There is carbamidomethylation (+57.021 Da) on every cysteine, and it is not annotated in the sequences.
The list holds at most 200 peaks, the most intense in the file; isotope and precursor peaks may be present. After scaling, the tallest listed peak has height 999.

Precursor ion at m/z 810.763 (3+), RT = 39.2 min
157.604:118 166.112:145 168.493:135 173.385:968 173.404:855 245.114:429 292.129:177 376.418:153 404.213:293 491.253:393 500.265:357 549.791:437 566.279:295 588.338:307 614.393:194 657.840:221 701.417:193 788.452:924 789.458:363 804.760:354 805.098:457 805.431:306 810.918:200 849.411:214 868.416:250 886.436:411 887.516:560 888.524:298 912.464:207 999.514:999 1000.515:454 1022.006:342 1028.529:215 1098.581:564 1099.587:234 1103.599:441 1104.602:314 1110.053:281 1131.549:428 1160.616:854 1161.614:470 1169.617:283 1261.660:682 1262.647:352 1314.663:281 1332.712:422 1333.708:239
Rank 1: LRDGDDLTLVATGSEVSLALDAAK, 90%
Mods: none; Monoisotopic mass: 2429.2649 Da; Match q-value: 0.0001; Organism: Ferrimicrobium acidiphilum; Measured neutral mass: 2429.267 Da; Order taken from the database: L1-T8, S14-E15, A19-L20, D21-K24
Matched peaks: 404.213 -> y4, 491.253 -> b9-H2O++, 500.265 -> b9++, 549.791 -> b10++, 588.338 -> y6, 657.840 -> y14-H2O++, 701.417 -> y7, 788.452 -> y8, 789.458 -> y8 isotope, 804.760 -> parent-H2O+++, 805.098 -> parent-H2O+++ isotope, 805.431 -> parent-H2O+++ 2nd isotope, 868.416 -> b8-H2O, 886.436 -> b8, 887.516 -> y9, 888.524 -> y9 isotope, 999.514 -> b9, 1000.515 -> b9 isotope, 1098.581 -> b10, 1099.587 -> b10 isotope, 1103.599 -> y11, 1104.602 -> y11 isotope, 1160.616 -> y12, 1161.614 -> y12 isotope, 1169.617 -> b11, 1261.660 -> y13, 1332.712 -> y14, 1333.708 -> y14 isotope

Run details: Source organism: Ferrimicrobium acidiphilum DSM 19497. The peptides come from proteins digested with trypsin. The instrument was Orbitrap Fusion, and the fragmentation method was HCD.